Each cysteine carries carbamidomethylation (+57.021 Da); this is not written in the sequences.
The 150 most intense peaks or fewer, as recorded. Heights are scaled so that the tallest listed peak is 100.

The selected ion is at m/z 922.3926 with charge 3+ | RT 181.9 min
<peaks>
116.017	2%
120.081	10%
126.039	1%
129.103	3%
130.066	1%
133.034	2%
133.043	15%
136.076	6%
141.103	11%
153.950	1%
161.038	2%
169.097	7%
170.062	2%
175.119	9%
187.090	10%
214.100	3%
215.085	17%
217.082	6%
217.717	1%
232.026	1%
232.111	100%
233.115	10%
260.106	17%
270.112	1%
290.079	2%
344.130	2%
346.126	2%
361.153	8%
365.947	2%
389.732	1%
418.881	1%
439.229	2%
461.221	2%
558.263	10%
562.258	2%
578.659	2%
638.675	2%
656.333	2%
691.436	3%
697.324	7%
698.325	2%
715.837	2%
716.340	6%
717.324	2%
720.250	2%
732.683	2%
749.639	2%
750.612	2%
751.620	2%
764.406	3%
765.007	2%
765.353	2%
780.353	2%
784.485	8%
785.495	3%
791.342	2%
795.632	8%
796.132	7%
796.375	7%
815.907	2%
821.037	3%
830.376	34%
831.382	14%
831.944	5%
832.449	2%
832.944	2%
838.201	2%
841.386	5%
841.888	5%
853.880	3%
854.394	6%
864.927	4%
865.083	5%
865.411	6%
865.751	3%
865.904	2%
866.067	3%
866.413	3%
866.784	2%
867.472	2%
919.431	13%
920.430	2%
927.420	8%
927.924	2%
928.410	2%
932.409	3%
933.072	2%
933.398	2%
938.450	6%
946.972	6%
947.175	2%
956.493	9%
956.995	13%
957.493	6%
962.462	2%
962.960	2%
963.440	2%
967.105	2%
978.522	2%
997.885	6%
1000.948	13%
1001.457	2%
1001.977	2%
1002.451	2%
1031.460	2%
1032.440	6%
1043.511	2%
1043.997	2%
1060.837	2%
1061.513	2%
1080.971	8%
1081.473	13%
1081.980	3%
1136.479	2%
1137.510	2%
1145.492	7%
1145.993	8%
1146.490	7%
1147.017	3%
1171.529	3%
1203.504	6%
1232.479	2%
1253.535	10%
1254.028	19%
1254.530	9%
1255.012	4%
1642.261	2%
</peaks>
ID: CVTDECFFFERLESN(+0.98)NYNTYR
Match confidence: probable, 95%
Mods: deamidation on N15
Calculated mass: 2764.1534 Da
Intensity explained: 52%
Cleavages seen: 14 of 20
Species: Homo sapiens
Observed mass: 2764.156 Da
Order not shown by the fragments: C1-V2, R11-E13, S14-N15, Y17-N18, T19-Y20
Fragment matches:
ion	m/z
F immonium	120.081
a1	133.043
Y immonium	136.076
y1	175.119
int(TD)	217.082
a2	232.111
a2 13C	233.115
b2	260.106
int(EC)	290.079
int(TDE)	346.126
b3	361.153
y3	439.229
y11++	715.837
y5	716.340
y12++	780.353
y6	830.376
y6 13C	831.382
y13++	853.880
y14++	927.420
y14++ 13C	927.924
y15++	1000.948
y15++ 13C	1001.457
y8	1032.440
y16++	1080.971
y16++ 13C	1081.473
y16++ 13C2	1081.980
y17-H2O++	1136.479
y17++	1145.492
y17++ 13C	1145.993
y17++ 13C2	1146.490
y19++	1253.535
y19++ 13C	1254.028
y19++ 13C2	1254.530

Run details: The sample analysed here came from Homo sapiens. Conditions of this sample: material: primary fibroblasts; treatment: untreated control; extract: nuclear protein fraction; method: LC-MS/MS Q Exactive, data-dependent, label-free. The digest was prepared with trypsin. Method used for fragmentation: HCD.